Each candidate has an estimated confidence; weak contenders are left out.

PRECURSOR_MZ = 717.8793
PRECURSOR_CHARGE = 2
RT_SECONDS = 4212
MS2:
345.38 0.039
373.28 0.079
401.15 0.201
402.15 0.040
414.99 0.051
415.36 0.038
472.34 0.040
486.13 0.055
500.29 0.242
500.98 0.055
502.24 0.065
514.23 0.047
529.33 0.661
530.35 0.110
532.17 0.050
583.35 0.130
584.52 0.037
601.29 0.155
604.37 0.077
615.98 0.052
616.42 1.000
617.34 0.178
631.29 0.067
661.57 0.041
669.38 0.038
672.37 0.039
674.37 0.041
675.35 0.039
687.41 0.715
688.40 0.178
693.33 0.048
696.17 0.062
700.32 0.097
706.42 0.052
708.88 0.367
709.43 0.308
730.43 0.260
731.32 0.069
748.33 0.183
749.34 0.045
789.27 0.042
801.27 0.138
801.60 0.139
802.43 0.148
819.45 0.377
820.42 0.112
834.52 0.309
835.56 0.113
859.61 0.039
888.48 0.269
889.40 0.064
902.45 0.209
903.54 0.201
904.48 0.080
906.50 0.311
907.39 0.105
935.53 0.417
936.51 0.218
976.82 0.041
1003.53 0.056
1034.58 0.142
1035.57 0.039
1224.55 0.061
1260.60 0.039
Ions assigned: 345.38 y3 +AVR | 529.33 y5 +PS | 616.42 y6 +S | 687.41 y7 +A | 834.52 y8 +F | 935.53 y9 +T | 1034.58 y10 +V | 401.15 b4 | 500.29 b5 +V | 601.29 b6 +T | 748.33 b7 +F | 819.45 b8 +A | 906.50 b9 +S | 1003.53 b10 +P | 1260.60 b13 +SAV | 669.38 y7-H2O | 583.35 b6-H2O | 730.43 b7-H2O | 888.48 b9-H2O | 373.28 a4 | 472.34 a5 | 708.88 precursor-H2O^2 | 402.15 b4 M+1 | 530.35 y5 M+1 | 584.52 b6-H2O M+1 | 617.34 y6 M+1 | 688.40 y7 M+1 | 731.32 b7-H2O M+1 | 749.34 b7 M+1 | 820.42 b8 M+1 | 835.56 y8 M+1 | 889.40 b9-H2O M+1 | 907.39 b9 M+1 | 936.51 y9 M+1 | 1035.57 y10 M+1
Rank 1: ATEVVTFASPSAVR [high]
Modified residues: none; Precursor mass error: -5.2 ppm; Backbone bonds with an ion: 9 of 13; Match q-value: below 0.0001; Protein's organism: Prymnesium parvum; Stretches of unproven order: A1-V4, A12-V13

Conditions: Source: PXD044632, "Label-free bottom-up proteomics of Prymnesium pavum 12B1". Organism of origin: Prymnesium parvum. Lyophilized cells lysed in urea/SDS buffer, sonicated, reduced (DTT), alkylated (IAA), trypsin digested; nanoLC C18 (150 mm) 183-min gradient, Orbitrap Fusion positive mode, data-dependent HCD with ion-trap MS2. The sample was digested using trypsin. Fragmentation was carried out by CID, with Orbitrap Fusion as the instrument. Fragment masses are of low resolution, good to about 0.5 m/z.